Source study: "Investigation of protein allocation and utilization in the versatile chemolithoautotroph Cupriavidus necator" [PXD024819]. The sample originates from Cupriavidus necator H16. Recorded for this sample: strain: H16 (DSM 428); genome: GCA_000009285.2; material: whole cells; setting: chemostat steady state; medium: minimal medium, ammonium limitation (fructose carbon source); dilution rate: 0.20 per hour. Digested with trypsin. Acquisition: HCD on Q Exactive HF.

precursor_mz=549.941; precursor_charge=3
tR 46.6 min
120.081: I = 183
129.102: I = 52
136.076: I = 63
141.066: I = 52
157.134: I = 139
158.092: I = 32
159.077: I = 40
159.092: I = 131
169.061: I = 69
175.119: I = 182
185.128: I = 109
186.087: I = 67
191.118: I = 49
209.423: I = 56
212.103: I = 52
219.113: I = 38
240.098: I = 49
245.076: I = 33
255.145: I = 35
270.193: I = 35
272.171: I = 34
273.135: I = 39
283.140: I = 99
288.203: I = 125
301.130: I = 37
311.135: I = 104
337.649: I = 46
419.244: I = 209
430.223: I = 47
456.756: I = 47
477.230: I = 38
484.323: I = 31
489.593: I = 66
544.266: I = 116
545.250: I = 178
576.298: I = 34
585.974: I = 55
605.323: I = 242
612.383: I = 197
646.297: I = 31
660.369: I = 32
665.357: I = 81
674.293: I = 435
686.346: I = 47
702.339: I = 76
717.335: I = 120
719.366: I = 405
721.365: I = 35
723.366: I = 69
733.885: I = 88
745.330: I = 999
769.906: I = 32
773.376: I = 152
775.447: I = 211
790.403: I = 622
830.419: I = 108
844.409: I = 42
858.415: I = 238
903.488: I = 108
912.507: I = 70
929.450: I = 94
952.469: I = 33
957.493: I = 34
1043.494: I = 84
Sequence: RIC(cam)DEAIANWMLR
Confidence: high, 99%
Matched intensity: 71%; Bonds covered: 11 of 12; Protein match: Uncharacterized protein (H16_A2510, Q0K8S3); Location: 104-116; Species: Cupriavidus necator; Observed mass: 1646.801 Da; Order taken from the database: R1-I2
Assignments: 157.134 [int AI-28] | 158.092 [y1-17] | 159.092 [Imm-W] | 175.119 [y1] | 185.128 [int AI] | 186.087 [int AN] | 245.076 [int DE] | 270.193 [b2] | 273.135 [int NW-28] | 288.203 [y2] | 301.130 [int NW] | 337.649 [b5(2+)] | 419.244 [y3] | 430.223 [b3] | 544.266 [parent-17(3+)] | 545.250 [b4] | 605.323 [y4] | 646.297 [a5] | 674.293 [b5] | 702.339 [y5-17] | 717.335 [a6] | 719.366 [y5] | 745.330 [b6] | 773.376 [y6-17] | 790.403 [y6] | 830.419 [a7] | 858.415 [b7] | 903.488 [y7] | 929.450 [b8] | 957.493 [y8-17] | 1043.494 [b9]
Probably co-isolated: EGAALAFAHGFNVHYGAVIPR (4+), giving 272.171 [y2] | 484.323 [y4] | 612.383 [y6] | 775.447 [y7] | 912.507 [y8]